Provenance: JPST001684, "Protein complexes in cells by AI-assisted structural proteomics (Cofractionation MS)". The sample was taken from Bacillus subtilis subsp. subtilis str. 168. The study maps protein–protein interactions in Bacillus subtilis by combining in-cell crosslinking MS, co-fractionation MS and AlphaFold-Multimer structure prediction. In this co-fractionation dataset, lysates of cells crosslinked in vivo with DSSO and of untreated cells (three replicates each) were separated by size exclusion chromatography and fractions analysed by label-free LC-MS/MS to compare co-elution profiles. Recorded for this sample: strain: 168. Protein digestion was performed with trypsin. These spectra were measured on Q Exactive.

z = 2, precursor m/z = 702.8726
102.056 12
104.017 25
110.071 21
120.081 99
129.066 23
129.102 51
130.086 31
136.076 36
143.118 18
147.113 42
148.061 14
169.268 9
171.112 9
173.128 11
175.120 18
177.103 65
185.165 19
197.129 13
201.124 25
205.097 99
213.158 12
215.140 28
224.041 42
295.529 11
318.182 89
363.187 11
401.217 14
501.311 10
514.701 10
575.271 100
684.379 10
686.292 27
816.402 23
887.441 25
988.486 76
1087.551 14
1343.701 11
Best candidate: GFLVTAIQPDSEK
Confidence in the match: very strong, 99%
Close rivals: none close
Chemical formula: C63H101N15O21; Precursor mass error: +0.7 ppm; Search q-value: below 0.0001; Protein match: Uroporphyrinogen-III C-methyltransferase (nasF, P42437); Protein's organism: Bacillus subtilis; Residues whose order the peaks leave open: G1-F2, I7-Q8, P9-D10, S11-E12
Peak labels:
102.056 12 Imm-E
104.017 25 unknown
110.071 21 unknown
120.081 99 Imm-F
129.066 23 unknown
129.102 51 y1-H2O
130.086 31 y1-NH3
136.076 36 unknown
143.118 18 unknown
147.113 42 y1
148.061 14 unknown
169.268 9 unknown
171.112 9 unknown
173.128 11 internal VT-CO
175.120 18 unknown
177.103 65 a2
185.165 19 internal LV-CO
197.129 13 unknown
201.124 25 internal VT
205.097 99 b2
213.158 12 internal LV
215.140 28 unknown
224.041 42 unknown
295.529 11 unknown
318.182 89 b3
363.187 11 y3
401.217 14 unknown
501.311 10 unknown
514.701 10 unknown
575.271 100 y5
684.379 10 unknown
686.292 27 y6-NH3
816.402 23 y7
887.441 25 y8
988.486 76 y9
1087.551 14 y10
1343.701 11 unknown